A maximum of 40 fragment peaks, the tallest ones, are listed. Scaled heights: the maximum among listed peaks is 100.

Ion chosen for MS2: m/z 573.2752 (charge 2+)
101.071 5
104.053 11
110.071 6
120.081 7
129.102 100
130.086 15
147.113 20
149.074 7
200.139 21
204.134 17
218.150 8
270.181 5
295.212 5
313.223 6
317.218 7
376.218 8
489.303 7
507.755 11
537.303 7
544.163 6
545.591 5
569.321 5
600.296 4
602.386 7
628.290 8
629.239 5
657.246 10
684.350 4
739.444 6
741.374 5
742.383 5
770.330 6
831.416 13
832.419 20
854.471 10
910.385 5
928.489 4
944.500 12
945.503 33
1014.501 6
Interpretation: MC[Carbamidomethyl]DHLISAAK - 99%
Theoretical neutral mass: 1144.5369 Da
Mass error: -0.9 ppm
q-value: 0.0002
Source protein: Neurobeachin (NBEA, Q8NFP9)
Protein's organism: Homo sapiens
Assigned peaks: imm(M) (104.053) | imm(H) (110.071) | y1-H2O (129.102) | y1-NH3 (130.086) | y1 (147.113) | y2-H2O (200.139) | y2 (218.150) | y4 (376.218) | y5 (489.303) | y9^2 (507.755) | b4 (544.163) | y6 (602.386) | b5 (657.246) | y7 (739.444) | b6 (770.330) | y8 (854.471) | b8-H2O (910.385) | y9 (1014.501)

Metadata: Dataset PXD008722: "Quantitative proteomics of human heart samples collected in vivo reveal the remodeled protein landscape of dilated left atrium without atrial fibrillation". Sample source (organism): Homo sapiens. Recorded for this sample: material: right atrium biopsy; clinical group: mitral valve regurgitation; fraction: 8. Digestion: trypsin. Instrument: Q Exactive; fragmentation: HCD.